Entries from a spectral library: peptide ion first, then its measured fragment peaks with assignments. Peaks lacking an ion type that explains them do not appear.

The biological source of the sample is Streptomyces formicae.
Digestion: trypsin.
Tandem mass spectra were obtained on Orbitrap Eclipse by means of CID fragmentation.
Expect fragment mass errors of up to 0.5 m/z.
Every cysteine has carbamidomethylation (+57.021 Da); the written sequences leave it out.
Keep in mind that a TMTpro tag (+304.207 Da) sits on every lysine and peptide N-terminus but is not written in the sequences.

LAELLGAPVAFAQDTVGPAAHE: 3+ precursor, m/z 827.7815
451.31 (24) [b6++]; 524.26 (53) [y5]; 525.30 (9) [y5 iso1]; 581.28 (79) [y6]; 582.27 (13) [y6 iso1]; 620.58 (18) [b10++]
680.30 (16) [y7]; 693.89 (14) [b11++]; 729.56 (9) [b12++]; 731.33 (6) [b4]; 755.37 (20) [y15++]; 781.42 (13) [y8]
810.47 (42) [y17-H2O++]; 844.56 (12) [b5]; 892.48 (10) [b15-H2O++]; 896.44 (10) [y9]; 901.50 (31) [b15++ or b6]; 942.01 (100) [b16-H2O++]
951.01 (13) [b16++]; 972.56 (66) [b7]; 973.57 (20) [b7 iso1]; 979.52 (46) [b17++]; 1024.42 (9) [y10]; 1095.47 (9) [y11]
1168.71 (9) [b9]; 1239.75 (6) [b10]; 1242.52 (9) [y12]
Assignment confidence: confident

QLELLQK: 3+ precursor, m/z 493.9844
290.15 (13) [y2++]; 346.71 (11) [y3++]; 394.73 (30) [b4++]; 403.33 (7) [y4++]; 451.35 (100) [y1]; 562.38 (4) [y2-NH3]
579.40 (44) [y2]; 675.42 (13) [b3]; 676.26 (3) [b3 iso1]; 692.39 (2) [y3]; 788.51 (32) [b4]; 789.43 (8) [b4 iso1]
901.60 (8) [b5]; 902.59 (2) [b5 iso1]
Assignment confidence: confident

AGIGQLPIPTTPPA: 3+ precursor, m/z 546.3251
187.06 (10) [y2]; 284.15 (76) [y3]; 376.30 (8) [b1]; 422.79 (100) [b6++]; 433.28 (18) [b2]; 471.28 (10) [b7++]
518.37 (46) [a3]; 527.76 (23) [b8++]; 583.33 (14) [y6]; 668.42 (61) [b11-H2O++]; 677.40 (13) [b11++]; 731.43 (40) [b5]
732.39 (12) [b5 iso1]; 793.45 (70) [y8]; 794.43 (25) [y8 iso1]; 844.56 (28) [b6]; 845.52 (8) [b6 iso1]; 1054.66 (29) [b8]
1055.62 (10) [b8 iso1]
Assignment confidence: confident

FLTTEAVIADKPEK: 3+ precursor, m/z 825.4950
451.33 (18) [y1]; 555.34 (100) [y4++]; 612.93 (15) [y5++]; 648.43 (24) [b3-H2O or y6++]; 666.41 (11) [b3]; 677.45 (100) [y3]
678.47 (38) [y3 iso1]; 704.89 (22) [y7++]; 790.45 (41) [y9++]; 896.48 (12) [b5]; 900.03 (84) [b11++]; 949.59 (12) [b6-H2O]
967.46 (19) [b6]; 1013.01 (18) [b13++]; 1066.56 (29) [b7]; 1067.51 (16) [b7 iso1]; 1109.70 (11) [y4]; 1179.69 (18) [b8]
1180.66 (13) [b8 iso1]; 1224.69 (13) [y5]; 1250.72 (13) [b9]; 1295.76 (13) [y6]; 1365.78 (48) [b10]; 1366.81 (49) [b10 iso1]
Assignment confidence: confident